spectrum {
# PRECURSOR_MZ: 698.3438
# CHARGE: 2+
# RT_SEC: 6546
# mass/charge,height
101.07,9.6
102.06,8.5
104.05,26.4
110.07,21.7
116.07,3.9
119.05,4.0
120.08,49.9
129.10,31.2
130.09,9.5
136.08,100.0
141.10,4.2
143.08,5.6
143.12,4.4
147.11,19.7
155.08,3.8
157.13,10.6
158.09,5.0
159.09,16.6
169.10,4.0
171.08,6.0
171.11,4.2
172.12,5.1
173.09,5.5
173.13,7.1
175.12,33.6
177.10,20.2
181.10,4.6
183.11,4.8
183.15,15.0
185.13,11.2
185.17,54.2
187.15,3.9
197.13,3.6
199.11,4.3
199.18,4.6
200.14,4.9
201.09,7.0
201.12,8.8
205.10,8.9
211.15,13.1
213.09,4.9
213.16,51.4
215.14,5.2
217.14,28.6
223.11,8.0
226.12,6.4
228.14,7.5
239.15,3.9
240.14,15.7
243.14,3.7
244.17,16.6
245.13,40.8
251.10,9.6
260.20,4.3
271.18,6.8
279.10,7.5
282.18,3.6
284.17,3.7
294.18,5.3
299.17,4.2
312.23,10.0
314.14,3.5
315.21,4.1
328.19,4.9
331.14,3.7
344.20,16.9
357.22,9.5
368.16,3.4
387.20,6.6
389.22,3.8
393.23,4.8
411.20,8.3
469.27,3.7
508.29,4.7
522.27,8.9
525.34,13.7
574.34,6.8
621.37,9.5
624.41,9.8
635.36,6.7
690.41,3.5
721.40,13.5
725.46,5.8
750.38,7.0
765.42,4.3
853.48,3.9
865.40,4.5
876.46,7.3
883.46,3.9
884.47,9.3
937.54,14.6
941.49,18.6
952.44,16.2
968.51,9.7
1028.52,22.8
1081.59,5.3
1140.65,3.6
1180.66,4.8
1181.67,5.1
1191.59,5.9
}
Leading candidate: GFYSGYFTNLAR - 99%
PTMs: none
Chemical formula: C66H90N16O18
Theoretical neutral mass: 1394.6619 Da
Intensity explained: 27%
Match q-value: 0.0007
Protein match: Mitochondrial thiamine pyrophosphate carrier 1 (CAALFM_C209610WA, A0A1D8PIH9)
Measured neutral mass: 1394.673 Da
Fragment ions:
* 120.08 = imm F
* 136.08 = imm Y
* 158.09 = y1-17
* 175.12 = y1
* 177.10 = a2
* 205.10 = b2
* 299.17 = internal NLA
* 368.16 = b3
* 574.34 = y5
* 721.40 = y6
* 884.47 = y7
* 941.49 = y8
* 1028.52 = y9
* 1191.59 = y10
Likely also present: VIVIDVNDPLAPK, charge 2, m/z 696.91; its peaks: y1 147.11, b2 213.16, y2 244.17, b3 312.23, y3 315.21, y5 525.34, y8 853.48, y9 968.51, y10 1081.59, y11 1180.66

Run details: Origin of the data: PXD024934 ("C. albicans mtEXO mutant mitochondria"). The sample was taken from Candida albicans. Recorded for this sample: material: isolated mitochondria; extract: FASP trypsin digest. Proteolysis was carried out with trypsin. Note that the data were acquired on LTQ Orbitrap Elite with HCD fragmentation.